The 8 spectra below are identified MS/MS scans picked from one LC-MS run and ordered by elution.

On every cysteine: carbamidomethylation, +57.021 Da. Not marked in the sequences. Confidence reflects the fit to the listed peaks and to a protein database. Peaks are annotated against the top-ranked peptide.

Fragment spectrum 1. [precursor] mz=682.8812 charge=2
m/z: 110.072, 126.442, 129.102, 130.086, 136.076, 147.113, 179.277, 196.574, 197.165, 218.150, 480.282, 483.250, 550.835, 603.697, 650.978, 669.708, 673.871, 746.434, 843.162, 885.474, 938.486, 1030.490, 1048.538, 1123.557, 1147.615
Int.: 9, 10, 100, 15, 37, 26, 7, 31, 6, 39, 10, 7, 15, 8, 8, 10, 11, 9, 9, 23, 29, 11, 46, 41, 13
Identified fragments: y1 = 147.113, y2 = 218.150, y4 = 480.282, y10 = 938.486, y12 = 1123.557, b10 = 885.474, b11 = 1048.538, b12 = 1147.615, y1-H2O = 129.102, y1-NH3 = 130.086, precursor-H2O++ = 673.871, Y immonium = 136.076
Shortlist:
#1 KIGQGASGSVYVAK | highly likely, 90%
Mods: none | Elemental formula: C60H101N17O19 | Matched intensity: 74%

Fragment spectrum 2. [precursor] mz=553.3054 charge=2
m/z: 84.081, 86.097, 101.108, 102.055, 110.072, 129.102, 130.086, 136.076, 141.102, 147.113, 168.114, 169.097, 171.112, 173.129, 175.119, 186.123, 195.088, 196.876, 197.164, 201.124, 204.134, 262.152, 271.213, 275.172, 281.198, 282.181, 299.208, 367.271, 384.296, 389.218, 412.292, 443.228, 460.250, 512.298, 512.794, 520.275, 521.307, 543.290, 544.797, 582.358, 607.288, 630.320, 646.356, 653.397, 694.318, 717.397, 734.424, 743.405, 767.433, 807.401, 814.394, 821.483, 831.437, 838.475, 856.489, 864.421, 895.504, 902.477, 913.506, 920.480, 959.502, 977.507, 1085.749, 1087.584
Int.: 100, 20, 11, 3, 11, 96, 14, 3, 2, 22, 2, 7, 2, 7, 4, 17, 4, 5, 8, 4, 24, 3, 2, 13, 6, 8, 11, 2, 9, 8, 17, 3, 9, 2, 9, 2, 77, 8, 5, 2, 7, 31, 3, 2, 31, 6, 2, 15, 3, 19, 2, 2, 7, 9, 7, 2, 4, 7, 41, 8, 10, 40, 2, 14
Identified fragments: y1 = 147.113, y2 = 204.134, y3 = 275.172, y4 = 389.218, y5 = 460.250, y6 = 607.288, y7 = 694.318, y8 = 807.401, y9 = 920.480, y10 = 977.507, b2 = 186.123, b3 = 299.208, b4 = 412.292, b6 = 646.356, b7 = 717.397, b8 = 831.437, b9 = 902.477, b10 = 959.502, y1-H2O = 129.102, y1-NH3 = 130.086, y5-NH3 = 443.228, y6-CH4SO = 543.290, y7-CH4SO = 630.320, y8-CH4SO = 743.405, y9-CH4SO = 856.489, y10-CH4SO = 913.506, b2-H2O = 168.114, b2-NH3 = 169.097, b3-H2O = 281.198, b3-NH3 = 282.181, b6-CH4SO = 582.358, b7-CH4SO = 653.397, b9-CH4SO = 838.475, b10-CH4SO = 895.504, a1 = 101.108, a3 = 271.213, a4 = 384.296, precursor-CH4SO++ = 521.307, precursor-NH3++ = 544.797, internal GL = 171.112, internal LS-CO = 173.129, internal LS = 201.124, K-NH3 immonium = 84.081, L/I immonium = 86.097
Shortlist:
#1 KGLLSM(ox)ANAGK | almost certain, 99%
Mods: oxidation on M6 | Elemental formula: C46H84N14O15S | Matched intensity: 90% | From protein: Peptidyl-prolyl cis-trans isomerase (SMACR_07541, A0A8S8ZZB6) | Protein's organism: Sordaria macrospora

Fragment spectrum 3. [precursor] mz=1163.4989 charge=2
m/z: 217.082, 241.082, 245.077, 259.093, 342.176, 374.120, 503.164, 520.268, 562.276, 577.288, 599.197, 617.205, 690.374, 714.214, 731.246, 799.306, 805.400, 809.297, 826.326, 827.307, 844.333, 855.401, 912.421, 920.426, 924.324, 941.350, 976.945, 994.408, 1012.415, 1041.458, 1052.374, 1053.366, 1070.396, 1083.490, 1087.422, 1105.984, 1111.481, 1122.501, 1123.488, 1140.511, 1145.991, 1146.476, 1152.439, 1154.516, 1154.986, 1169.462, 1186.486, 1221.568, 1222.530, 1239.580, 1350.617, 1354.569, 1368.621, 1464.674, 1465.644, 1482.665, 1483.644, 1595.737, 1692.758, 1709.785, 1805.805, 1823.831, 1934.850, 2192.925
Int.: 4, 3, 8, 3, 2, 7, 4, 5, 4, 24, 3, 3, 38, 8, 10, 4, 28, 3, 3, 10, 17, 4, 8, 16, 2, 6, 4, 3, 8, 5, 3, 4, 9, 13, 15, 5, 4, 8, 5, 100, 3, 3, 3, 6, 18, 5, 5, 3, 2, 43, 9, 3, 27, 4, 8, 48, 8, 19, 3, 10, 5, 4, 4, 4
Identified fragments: y4 = 520.268, y5 = 577.288, y6 = 690.374, y7 = 805.400, y8 = 920.426, y9 = 1083.490, y10 = 1140.511, y11 = 1239.580, y12 = 1368.621, y13 = 1482.665, y14 = 1595.737, y15 = 1709.785, y15++ = 855.401, y16 = 1823.831, y16++ = 912.421, y17++ = 976.945, y18++ = 1041.458, y19++ = 1105.984, b2 = 245.077, b3 = 374.120, b4 = 503.164, b5 = 617.205, b6 = 731.246, b7 = 844.333, b9 = 1087.422, b10 = 1186.486, y10-H2O = 1122.501, y10-NH3 = 1123.488, y11-H2O = 1221.568, y12-H2O = 1350.617, y13-NH3 = 1465.644, y15-NH3 = 1692.758, b5-H2O = 599.197, b7-H2O = 826.326, b7-NH3 = 827.307, b8-NH3 = 941.350, b9-NH3 = 1070.396, b10-NH3 = 1169.462, a2 = 217.082, precursor-NH3++ = 1154.986, internal EE-H2O = 241.082, internal EE = 259.093, internal NNL = 342.176
Shortlist:
#1 DEEENNLNEVGYDDIGGCRK | almost certain, 99%
Mods: only the fixed ones | Elemental formula: C93H144N28O40S | Matched intensity: 87% | From protein: CDC48 protein (SMACR_00109, A0A8S8ZNS3) | Protein's organism: Sordaria macrospora

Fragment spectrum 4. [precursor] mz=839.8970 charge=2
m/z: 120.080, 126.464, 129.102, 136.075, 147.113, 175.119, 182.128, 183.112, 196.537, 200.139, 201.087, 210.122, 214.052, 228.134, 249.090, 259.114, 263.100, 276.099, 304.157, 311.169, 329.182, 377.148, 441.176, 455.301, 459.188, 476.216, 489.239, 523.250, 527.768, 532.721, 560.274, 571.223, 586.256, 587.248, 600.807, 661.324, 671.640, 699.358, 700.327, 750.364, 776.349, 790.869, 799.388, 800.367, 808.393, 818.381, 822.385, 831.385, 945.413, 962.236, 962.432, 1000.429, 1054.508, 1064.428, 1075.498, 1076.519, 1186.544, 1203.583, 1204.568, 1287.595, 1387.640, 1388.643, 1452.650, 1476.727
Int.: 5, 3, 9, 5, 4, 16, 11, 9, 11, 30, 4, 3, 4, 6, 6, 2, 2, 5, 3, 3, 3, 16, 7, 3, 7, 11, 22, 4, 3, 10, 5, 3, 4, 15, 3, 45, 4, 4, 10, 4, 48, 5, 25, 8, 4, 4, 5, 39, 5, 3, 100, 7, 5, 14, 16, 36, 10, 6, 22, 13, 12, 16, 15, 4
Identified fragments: y1 = 175.119, y2 = 304.157, y4 = 489.239, y5 = 560.274, y6 = 661.324, y7 = 776.349, y8 = 962.432, y9 = 1075.498, y10 = 1203.583, b2 = 228.134, b3 = 329.182, b4 = 476.216, y8-NH3 = 945.413, y10-NH3 = 1186.544, b2-H2O = 210.122, b3-H2O = 311.169, b4-NH3 = 459.188, b5-H2O = 586.256, b5-NH3 = 587.248, b6-H2O = 699.358, b6-NH3 = 700.327, a2 = 200.139, precursor-NH3++ = 831.385, internal TM(ox) = 249.090, internal M(ox)Q = 276.099, internal TM(ox)Q = 377.148
Shortlist:
#1 QVTM(ox)QLWDTAGQER | almost certain, 99%
Mods: oxidation on M4 | Elemental formula: C70H111N21O25S | Matched intensity: 59% | From protein: Uncharacterized protein (SMACR_02569, A0A8S8ZWY1) | Protein's organism: Sordaria macrospora

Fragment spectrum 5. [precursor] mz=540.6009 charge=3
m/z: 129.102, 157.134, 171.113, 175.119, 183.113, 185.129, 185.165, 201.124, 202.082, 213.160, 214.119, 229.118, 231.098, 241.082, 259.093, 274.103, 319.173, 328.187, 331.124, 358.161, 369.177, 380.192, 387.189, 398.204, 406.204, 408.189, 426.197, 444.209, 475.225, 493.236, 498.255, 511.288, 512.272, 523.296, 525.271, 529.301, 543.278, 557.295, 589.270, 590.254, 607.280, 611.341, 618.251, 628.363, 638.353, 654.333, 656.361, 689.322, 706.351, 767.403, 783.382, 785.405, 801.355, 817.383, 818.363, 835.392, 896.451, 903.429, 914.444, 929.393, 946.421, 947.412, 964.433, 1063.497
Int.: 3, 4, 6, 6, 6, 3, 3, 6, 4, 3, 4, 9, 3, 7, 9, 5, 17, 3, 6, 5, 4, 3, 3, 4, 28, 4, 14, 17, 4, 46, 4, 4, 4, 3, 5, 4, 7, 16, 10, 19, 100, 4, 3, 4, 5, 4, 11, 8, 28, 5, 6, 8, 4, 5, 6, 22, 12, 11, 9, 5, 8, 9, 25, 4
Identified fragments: y1 = 175.119, y3 = 319.173, y4 = 406.204, y5 = 493.236, y6 = 607.280, y7 = 706.351, y8 = 835.392, y9 = 964.433, y10 = 1063.497, b2 = 171.113, b5 = 444.209, b6 = 557.295, b7 = 656.361, b8 = 785.405, b9 = 914.444, y5-H2O = 475.225, y6-H2O = 589.270, y6-NH3 = 590.254, y7-NH3 = 689.322, y8-H2O = 817.383, y8-NH3 = 818.363, y9-H2O = 946.421, y9-NH3 = 947.412, b5-H2O = 426.197, b7-H2O = 638.353, a6 = 529.301, a7 = 628.363, internal LV-CO = 185.165, internal DL-CO = 201.124, internal NS = 202.082, internal LV = 213.160, internal VN = 214.119, internal DL = 229.118, internal EE-CO = 231.098, internal EE-H2O = 241.082, internal EE = 259.093, internal SAD = 274.103, internal DLV = 328.187, internal GSAD = 331.124, internal VEE = 358.161, internal SADL = 387.189
Shortlist:
#1 LGSADLVEEVNSSGSR | almost certain, 99%
Mods: none | Elemental formula: C65H110N20O28 | Matched intensity: 82% | From protein: T-complex protein 1 subunit delta (SMACR_00605, A0A8S8ZHD3) | Protein's organism: Sordaria macrospora

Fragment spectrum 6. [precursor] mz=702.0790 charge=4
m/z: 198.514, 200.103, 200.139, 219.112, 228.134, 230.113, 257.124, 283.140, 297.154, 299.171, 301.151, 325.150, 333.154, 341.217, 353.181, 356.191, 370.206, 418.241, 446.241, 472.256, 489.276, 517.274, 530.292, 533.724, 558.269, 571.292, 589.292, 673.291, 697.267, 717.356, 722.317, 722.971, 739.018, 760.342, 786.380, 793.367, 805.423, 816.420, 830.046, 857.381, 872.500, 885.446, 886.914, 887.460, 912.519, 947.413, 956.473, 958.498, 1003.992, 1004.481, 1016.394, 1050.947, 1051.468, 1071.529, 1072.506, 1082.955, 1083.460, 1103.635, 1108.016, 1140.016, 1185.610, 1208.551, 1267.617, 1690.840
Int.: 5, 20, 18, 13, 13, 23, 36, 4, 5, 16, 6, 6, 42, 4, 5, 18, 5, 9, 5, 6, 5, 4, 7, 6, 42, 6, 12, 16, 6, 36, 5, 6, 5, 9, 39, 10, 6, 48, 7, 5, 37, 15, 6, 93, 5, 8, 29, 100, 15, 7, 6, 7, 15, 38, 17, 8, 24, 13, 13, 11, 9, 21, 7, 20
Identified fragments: y4 = 558.269, y5 = 673.291, y6 = 786.380, y7 = 885.446, y8 = 956.473, y9 = 1071.529, y10 = 1208.551, y19++ = 1082.955, y19+++ = 722.317, b3 = 230.113, b4 = 301.151, b4-H2O = 283.140, internal AGA = 200.103, internal GAQ = 257.124, internal AQV = 299.171, internal QVI = 341.217, internal GAQV = 356.191
Shortlist:
#1 TAGAQVIANSGHDDM(ox)IHDAVLDYYGR | highly likely, 90%
Mods: oxidation on M15 | Elemental formula: C119H181N35O42S | Matched intensity: 32% | From protein: Protein transport protein SEC13 (SMACR_00646, A0A8S8ZSZ9) | Protein's organism: Sordaria macrospora

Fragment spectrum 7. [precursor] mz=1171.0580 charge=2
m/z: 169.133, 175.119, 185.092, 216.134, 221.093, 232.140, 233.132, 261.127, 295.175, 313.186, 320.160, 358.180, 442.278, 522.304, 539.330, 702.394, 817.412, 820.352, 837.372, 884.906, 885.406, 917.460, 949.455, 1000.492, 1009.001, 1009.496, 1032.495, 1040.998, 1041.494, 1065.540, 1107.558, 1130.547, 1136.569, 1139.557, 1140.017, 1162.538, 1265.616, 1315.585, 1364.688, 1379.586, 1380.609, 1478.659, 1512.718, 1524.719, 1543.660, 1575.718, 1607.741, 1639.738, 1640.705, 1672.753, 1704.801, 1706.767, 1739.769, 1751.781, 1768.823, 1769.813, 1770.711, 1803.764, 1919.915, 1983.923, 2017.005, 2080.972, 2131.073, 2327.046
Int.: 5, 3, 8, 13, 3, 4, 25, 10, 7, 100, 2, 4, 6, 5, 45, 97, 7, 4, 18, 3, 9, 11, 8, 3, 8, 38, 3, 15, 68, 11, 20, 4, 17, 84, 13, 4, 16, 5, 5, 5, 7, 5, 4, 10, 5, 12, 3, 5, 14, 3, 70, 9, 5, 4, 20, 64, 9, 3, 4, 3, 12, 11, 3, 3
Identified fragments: y1 = 175.119, y2 = 232.140, y4 = 442.278, y5 = 539.330, y6 = 702.394, y7 = 817.412, y9 = 1065.540, y10 = 1136.569, y11 = 1265.616, y12 = 1364.688, y15 = 1768.823, y15++ = 884.906, y17 = 1983.923, y18 = 2080.972, y18++ = 1040.998, b2 = 261.127, b3 = 358.180, b14 = 1639.738, b14++ = 820.352, y5-NH3 = 522.304, y15-CH4SO = 1704.801, y15-NH3 = 1751.781, y18-CH4SO++ = 1009.001, y18-NH3++ = 1032.495, b14-CH4SO = 1575.718, a2 = 233.132, precursor-NH3++ = 1162.538, internal PSK-H2O = 295.175, internal PSK = 313.186, internal AFT = 320.160
Shortlist:
#1 M(ox)IPSKPM(ox)CVEAFTDYPPLGR | almost certain, 99%
Mods: oxidation on M1 and oxidation on M7 | Elemental formula: C103H161N25O31S3 | Matched intensity: 52% | From protein: Elongation factor 1-alpha (TEF, Q09069) | Protein's organism: Sordaria macrospora

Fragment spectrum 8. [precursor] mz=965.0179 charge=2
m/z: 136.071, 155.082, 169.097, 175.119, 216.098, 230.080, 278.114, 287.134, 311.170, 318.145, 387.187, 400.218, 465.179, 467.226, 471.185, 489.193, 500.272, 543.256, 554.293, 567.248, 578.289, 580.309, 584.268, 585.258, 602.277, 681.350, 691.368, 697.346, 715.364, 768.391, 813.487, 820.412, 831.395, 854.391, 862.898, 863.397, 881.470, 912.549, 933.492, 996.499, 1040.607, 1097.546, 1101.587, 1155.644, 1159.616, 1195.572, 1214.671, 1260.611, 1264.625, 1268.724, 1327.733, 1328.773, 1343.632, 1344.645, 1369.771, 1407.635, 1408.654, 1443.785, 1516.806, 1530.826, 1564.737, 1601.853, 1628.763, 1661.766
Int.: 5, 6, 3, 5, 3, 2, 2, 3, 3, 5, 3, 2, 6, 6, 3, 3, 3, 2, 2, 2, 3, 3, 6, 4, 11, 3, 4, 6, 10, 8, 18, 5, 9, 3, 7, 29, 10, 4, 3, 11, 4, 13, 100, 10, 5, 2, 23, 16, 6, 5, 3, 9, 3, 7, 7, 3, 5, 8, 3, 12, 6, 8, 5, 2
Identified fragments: y1 = 175.119, y5 = 578.289, y6 = 691.368, y7 = 820.412, y8 = 933.492, y10 = 1101.587, y11 = 1214.671, b4 = 400.218, b6 = 602.277, b7 = 715.364, b3-H2O = 311.170, b6-H2O = 584.268, b6-NH3 = 585.258, b7-H2O = 697.346, internal SQA = 287.134, internal ASDI = 387.187
Shortlist:
#1 ISQASDIIPALEISSQTR | almost certain, 99%
Mods: none | Elemental formula: C82H141N23O30 | Matched intensity: 39% | From protein: Heat shock protein 60 (SMACR_02337, A0A8S8ZTK5) | Protein's organism: Sordaria macrospora
Probably mixed in: GFPGYM(ox)YTDLSTIYER, 2+, precursor 964.94. Ions: y3 = 467.226, y4 = 580.309, y5 = 681.350, y6 = 768.391, y7 = 881.470, y8 = 996.499, y9 = 1097.546, y10 = 1260.611, y11 = 1407.635

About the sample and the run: In terms of species, the sample is from Sordaria macrospora. Sample conditions: strain: R19027 (wild type); genotype: wild type; genome: PRJNA391581; material: mycelium; time: 7 days; medium: BMM liquid medium; method: trypsin digestion, pH 8. Protease used: trypsin.